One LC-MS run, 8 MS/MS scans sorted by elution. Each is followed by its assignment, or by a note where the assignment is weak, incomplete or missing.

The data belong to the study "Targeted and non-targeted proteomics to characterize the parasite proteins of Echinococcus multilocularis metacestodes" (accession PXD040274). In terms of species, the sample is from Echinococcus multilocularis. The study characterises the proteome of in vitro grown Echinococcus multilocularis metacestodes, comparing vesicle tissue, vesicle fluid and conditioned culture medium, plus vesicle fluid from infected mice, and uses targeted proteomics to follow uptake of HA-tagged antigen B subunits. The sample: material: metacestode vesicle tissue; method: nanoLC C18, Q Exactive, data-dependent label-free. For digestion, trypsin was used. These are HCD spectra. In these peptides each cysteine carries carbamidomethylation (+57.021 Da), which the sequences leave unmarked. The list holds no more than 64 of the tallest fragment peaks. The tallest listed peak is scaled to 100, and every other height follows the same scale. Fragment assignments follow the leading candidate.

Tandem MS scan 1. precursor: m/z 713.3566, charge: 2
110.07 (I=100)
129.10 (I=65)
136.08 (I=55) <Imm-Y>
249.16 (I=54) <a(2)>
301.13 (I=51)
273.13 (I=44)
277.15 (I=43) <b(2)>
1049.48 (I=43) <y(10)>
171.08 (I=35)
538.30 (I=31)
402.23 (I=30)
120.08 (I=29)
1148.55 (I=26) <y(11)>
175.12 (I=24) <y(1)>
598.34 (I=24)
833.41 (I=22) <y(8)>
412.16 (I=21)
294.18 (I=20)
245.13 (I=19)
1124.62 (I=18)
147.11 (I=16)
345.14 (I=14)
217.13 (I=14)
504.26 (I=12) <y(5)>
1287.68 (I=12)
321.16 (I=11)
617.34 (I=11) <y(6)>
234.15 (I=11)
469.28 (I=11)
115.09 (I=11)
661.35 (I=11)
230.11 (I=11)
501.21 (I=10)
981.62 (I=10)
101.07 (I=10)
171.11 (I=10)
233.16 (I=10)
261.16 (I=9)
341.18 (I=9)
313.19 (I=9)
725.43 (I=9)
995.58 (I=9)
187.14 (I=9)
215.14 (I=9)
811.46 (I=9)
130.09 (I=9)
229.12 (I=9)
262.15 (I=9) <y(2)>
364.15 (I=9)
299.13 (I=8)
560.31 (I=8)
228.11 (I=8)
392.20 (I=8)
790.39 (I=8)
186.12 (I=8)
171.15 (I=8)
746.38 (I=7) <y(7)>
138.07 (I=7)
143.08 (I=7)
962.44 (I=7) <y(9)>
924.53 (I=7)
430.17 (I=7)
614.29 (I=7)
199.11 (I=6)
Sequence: IYVSESELGNASR at M+1 (0.99)
PTMs: none | Intensity explained: 27% | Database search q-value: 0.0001

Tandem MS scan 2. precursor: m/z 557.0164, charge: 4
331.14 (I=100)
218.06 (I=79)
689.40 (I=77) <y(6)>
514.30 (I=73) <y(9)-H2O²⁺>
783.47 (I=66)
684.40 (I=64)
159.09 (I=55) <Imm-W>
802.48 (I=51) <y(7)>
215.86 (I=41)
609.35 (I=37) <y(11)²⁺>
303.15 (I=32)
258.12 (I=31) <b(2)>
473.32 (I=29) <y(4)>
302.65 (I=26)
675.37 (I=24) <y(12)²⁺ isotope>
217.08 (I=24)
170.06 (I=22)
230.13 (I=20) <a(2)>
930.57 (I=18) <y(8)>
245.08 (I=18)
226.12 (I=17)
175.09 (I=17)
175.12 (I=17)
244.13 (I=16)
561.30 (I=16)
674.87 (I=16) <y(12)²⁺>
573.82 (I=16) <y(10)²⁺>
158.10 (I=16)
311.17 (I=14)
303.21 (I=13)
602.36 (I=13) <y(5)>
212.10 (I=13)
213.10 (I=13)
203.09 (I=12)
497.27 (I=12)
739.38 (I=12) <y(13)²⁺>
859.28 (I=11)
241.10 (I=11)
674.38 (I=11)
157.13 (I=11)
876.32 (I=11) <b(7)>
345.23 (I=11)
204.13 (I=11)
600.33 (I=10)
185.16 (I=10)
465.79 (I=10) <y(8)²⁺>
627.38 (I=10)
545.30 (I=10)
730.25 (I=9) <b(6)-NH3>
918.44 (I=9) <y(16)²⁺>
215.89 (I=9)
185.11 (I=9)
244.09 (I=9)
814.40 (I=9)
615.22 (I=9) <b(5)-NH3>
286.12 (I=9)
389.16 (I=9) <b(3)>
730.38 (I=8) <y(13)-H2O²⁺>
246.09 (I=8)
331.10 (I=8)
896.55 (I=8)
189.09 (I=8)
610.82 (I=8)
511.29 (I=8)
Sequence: WAMNEDEMATDKLSEGIRK at M+1 (0.99)
PTMs: none | Intensity explained: 39% | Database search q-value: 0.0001

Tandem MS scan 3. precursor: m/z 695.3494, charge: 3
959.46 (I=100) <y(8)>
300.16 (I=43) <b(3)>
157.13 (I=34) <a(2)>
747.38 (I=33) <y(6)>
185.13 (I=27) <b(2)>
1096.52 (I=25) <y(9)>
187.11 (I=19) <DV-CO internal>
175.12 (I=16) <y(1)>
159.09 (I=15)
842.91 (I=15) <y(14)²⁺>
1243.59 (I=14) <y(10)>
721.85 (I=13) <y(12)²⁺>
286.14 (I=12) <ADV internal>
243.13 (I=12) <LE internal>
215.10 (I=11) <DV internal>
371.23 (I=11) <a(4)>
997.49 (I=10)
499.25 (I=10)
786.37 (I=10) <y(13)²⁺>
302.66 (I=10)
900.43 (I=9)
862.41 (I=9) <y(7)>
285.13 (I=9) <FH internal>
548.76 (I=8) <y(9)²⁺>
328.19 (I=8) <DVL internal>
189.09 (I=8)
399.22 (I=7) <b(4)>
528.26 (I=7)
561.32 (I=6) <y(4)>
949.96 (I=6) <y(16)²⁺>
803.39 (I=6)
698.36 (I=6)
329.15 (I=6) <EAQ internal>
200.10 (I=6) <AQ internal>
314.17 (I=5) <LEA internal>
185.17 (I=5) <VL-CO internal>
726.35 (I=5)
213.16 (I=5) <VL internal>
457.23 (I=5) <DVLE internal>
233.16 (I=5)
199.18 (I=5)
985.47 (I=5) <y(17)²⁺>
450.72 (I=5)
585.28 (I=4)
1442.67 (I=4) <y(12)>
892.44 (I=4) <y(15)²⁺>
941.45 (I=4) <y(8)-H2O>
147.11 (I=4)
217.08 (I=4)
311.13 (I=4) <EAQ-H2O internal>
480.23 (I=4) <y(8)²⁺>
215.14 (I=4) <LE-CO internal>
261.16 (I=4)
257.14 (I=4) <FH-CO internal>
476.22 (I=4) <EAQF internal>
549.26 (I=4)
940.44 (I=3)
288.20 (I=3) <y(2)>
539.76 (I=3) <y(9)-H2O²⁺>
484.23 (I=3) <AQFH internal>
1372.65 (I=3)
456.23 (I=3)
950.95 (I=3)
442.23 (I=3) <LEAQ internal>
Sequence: IADVLEAQFHPDGECIIR at M+1 (0.99)
PTMs: only the fixed ones | Intensity explained: 80% | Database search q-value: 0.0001

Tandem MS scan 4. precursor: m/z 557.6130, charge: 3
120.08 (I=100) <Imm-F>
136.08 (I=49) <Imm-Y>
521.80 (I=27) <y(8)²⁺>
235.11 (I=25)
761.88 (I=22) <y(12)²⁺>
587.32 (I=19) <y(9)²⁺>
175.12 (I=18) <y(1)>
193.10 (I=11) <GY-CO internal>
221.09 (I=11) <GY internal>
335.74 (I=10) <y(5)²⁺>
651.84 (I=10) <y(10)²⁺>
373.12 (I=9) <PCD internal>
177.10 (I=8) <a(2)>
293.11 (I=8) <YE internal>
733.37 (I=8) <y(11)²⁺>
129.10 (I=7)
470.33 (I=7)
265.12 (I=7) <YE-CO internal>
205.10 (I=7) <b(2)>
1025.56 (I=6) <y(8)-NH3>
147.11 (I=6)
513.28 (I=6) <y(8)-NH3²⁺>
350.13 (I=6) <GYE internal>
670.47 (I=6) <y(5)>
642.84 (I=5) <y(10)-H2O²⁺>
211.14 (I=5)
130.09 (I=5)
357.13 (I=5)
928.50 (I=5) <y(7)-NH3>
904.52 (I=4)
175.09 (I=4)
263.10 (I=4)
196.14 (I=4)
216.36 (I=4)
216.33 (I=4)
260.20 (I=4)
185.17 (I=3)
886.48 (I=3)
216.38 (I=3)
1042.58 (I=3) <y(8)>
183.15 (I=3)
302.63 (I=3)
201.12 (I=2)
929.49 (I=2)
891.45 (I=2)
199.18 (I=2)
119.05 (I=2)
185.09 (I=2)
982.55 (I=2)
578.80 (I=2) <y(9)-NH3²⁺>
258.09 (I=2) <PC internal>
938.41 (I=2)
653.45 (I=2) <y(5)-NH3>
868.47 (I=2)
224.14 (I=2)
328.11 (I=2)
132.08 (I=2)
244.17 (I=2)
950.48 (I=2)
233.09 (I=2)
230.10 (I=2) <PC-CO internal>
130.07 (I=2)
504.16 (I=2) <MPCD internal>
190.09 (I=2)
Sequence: FGYEMPCDILLRR at M+1 (0.99)
PTMs: only the fixed ones | Intensity explained: 73% | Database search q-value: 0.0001

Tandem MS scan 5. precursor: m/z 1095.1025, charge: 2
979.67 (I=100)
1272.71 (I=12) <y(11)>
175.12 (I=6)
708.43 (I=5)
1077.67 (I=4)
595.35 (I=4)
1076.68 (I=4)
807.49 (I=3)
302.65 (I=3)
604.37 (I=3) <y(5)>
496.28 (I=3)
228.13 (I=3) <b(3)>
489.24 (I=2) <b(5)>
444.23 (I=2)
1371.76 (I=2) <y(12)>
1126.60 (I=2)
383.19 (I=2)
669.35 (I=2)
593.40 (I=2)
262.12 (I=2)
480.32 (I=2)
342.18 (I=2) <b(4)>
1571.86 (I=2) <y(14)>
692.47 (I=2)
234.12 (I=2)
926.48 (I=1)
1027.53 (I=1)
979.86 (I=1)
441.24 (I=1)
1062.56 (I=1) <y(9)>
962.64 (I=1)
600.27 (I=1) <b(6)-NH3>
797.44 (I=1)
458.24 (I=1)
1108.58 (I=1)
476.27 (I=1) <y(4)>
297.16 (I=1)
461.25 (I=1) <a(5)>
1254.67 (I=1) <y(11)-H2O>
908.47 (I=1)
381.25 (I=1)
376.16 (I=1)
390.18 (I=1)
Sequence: GGINFQSLVPLTELDKETVK at M+1 (0.90)
PTMs: none | Intensity explained: 16% | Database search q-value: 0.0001

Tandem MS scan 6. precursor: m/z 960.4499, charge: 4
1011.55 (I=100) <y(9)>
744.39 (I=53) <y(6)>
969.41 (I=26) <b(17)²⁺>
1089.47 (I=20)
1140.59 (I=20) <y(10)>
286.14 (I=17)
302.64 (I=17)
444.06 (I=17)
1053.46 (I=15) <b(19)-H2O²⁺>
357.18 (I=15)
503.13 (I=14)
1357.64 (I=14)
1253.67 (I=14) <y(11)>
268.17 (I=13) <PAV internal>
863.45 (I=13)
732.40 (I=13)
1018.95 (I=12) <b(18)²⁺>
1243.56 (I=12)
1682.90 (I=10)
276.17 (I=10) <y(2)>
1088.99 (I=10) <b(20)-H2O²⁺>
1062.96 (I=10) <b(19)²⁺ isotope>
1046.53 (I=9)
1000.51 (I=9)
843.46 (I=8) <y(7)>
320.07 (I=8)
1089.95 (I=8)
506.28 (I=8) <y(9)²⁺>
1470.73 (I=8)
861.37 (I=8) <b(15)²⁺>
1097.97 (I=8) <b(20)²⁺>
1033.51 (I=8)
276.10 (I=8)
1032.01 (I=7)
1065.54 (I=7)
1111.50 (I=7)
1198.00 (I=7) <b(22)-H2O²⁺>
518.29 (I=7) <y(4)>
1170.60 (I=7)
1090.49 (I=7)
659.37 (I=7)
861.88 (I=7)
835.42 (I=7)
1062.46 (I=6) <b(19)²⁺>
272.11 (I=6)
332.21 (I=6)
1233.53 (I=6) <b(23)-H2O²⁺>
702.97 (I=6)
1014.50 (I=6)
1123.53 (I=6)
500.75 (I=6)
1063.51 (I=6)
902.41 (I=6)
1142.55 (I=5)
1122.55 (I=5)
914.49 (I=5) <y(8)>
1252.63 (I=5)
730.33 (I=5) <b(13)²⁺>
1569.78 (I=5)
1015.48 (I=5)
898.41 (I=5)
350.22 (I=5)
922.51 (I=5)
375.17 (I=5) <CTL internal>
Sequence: YSSTAGLHHCTLMFDTDVSAMSAVLEPAVPEIETR at M+3 (0.90)
PTMs: only the fixed ones | Intensity explained: 50% | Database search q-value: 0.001

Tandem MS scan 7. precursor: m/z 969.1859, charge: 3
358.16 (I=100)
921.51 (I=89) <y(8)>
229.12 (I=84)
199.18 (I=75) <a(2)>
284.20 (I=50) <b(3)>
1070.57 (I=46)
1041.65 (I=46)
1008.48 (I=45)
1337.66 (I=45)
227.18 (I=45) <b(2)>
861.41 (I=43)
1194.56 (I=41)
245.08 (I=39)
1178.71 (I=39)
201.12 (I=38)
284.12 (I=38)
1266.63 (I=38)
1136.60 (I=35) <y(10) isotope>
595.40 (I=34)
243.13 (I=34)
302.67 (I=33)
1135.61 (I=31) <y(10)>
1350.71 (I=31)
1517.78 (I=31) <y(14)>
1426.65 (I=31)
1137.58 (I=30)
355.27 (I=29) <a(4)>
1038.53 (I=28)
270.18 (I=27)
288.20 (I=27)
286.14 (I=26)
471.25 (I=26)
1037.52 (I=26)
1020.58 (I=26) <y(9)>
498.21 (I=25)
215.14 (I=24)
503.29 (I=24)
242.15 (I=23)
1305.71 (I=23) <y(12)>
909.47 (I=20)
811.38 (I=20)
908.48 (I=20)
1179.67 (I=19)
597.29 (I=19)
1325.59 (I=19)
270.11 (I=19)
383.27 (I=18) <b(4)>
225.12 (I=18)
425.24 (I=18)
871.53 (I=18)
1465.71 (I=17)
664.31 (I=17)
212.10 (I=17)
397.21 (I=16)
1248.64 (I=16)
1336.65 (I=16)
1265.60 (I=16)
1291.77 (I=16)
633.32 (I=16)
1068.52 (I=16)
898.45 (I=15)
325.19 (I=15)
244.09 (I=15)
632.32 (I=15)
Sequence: LIGVLELDGSIYNPDGIDVPSLDAYKK at M+1 (0.80); alternatively LIGVLELDGSIYN(deam)PDGIDVPSLDAYKK (0.10)
A deamidated peptide is hard to tell from a heavier isotope of the unmodified one.

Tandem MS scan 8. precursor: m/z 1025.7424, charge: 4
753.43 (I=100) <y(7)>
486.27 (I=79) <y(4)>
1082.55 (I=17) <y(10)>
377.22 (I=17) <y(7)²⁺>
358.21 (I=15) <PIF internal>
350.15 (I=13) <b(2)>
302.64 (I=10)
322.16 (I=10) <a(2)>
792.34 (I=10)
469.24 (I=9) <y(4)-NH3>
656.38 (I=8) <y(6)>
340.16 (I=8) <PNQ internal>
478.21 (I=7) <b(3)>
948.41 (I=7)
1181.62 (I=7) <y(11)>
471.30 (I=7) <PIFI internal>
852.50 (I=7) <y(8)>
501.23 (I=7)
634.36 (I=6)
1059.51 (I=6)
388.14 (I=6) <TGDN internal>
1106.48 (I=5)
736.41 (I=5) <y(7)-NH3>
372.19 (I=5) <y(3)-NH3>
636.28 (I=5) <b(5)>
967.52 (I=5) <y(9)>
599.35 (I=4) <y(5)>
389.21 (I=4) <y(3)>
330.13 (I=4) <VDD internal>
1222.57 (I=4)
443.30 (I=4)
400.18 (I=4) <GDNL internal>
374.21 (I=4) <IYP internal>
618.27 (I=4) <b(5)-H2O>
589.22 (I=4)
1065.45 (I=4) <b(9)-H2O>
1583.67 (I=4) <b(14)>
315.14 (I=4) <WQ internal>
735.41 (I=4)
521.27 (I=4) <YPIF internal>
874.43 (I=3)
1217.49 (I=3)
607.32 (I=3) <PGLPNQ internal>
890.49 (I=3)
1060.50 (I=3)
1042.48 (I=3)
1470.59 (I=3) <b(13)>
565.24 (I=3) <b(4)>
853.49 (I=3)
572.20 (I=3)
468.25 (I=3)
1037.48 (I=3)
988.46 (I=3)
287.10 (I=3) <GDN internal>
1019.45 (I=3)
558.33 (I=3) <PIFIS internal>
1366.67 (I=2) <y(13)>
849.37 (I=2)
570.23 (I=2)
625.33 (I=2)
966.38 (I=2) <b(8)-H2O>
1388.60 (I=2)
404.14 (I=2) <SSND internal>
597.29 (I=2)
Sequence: YWQSASCTVTGDNLIYPIFISSNDNAVDDVPGLPNQK at M+1 (0.85)
PTMs: only the fixed ones | Intensity explained: 78% | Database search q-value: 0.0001